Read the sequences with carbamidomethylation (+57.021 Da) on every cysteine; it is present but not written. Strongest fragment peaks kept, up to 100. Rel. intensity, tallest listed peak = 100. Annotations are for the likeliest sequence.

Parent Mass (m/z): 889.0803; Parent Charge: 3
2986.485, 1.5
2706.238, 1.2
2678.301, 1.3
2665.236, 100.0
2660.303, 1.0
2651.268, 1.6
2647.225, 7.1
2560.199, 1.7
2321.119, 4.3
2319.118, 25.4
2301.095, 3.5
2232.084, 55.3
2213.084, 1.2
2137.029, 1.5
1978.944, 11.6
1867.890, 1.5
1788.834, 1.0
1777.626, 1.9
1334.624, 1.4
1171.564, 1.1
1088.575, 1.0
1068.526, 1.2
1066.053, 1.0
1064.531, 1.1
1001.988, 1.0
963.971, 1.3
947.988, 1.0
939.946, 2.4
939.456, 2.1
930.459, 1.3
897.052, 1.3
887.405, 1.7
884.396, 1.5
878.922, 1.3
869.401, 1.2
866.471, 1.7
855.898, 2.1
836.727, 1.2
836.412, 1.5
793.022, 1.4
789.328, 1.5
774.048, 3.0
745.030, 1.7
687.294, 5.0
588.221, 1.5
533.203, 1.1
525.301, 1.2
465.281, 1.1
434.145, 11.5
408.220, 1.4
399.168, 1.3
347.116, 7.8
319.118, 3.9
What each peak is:
mz,ion
408.220,y3 +FNK
939.456,y16^2+
1978.944,y17 +T
2232.084,y20 +PGV
2319.118,y21 +S
347.116,b2 +CW
434.145,b3 +S
588.221,b5 +PG
687.294,b6 +V
887.405,b8 +TV
930.459,y16-H2O^2+
2301.095,y21-H2O
869.401,b8-H2O
319.118,a2
2665.236,precursor
525.301,internal-PGVTVA
Interpretation: CWSPGVTVAPEMCPIRATEDFNK
Assignment confidence: fairly confident
Other candidates: none found
Chemical formula: C115H177N31O36S3 | Mass error: +2.1 ppm | Share of listed intensity explained: 79% | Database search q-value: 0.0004 | Protein's organism: Homo sapiens | Precursor neutral mass: 2664.219 Da | Order not fixed by the main ion series: C1-W2, P4-G5, A9-D20, F21-K23

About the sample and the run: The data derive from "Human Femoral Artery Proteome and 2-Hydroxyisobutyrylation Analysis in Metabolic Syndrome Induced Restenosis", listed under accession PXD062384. Sample: Homo sapiens. Protein cleavage by trypsin. Spectra were acquired on timsTOF Pro. Note that fragments of known charge are reported as if singly charged.